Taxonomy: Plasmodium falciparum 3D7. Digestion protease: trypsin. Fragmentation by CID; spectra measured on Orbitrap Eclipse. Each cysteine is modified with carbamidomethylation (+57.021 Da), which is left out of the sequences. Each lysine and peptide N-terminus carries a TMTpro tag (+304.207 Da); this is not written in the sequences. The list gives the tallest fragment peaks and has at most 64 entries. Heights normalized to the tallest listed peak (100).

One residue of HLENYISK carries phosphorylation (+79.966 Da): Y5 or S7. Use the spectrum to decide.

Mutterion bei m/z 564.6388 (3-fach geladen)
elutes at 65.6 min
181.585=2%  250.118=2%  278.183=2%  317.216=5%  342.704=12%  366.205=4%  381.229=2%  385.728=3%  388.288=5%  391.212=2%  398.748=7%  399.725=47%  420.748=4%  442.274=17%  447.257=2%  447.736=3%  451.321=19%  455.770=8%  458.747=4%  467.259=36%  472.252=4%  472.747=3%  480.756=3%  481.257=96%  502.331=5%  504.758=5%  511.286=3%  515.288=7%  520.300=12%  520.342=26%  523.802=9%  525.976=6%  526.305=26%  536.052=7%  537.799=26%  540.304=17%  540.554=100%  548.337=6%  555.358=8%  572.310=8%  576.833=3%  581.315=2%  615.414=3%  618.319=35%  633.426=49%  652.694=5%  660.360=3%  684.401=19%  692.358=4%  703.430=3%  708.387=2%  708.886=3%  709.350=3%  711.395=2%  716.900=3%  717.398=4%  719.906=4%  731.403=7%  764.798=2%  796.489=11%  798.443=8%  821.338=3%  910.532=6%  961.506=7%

There is a fit between b5^2+ at 481.257, b6^2+ at 537.799 and y2 at 618.319 and S7, and none between b5^2+ at 481.257, b6^2+ at 537.799 and y2 at 618.319 and Y5. The modification sits at S7, so the peptide is HLENYIS(+79.97)K.

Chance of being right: 99%
Marked peaks:
- 481.257: b5^2+
- 633.426: y3-H3PO4
- 399.725: b4^2+
- 618.319: y2
- 537.799: b6^2+
- 520.342: y2-H3PO4
- 684.401: b3
- 451.321: y1
- 442.274: b1
- 342.704: b3^2+
- 796.489: y4-H3PO4
- 572.310: b7-H3PO4^2+
- 798.443: b4
- 555.358: b2
- 455.770: y5-H3PO4^2+
- 731.403: y3
- 961.506: b5
- 398.748: y4-H3PO4^2+
- 910.532: y5-H3PO4
- 504.758: y5^2+
- 317.216: y3-H3PO4^2+
- 366.205: y3^2+
- 472.252: b5-H2O^2+
- 447.736: y4^2+
- 472.747: b5-NH3^2+
- 576.833: y7-H3PO4^2+
- 391.212: b4-NH3^2+
- 278.183: b2^2+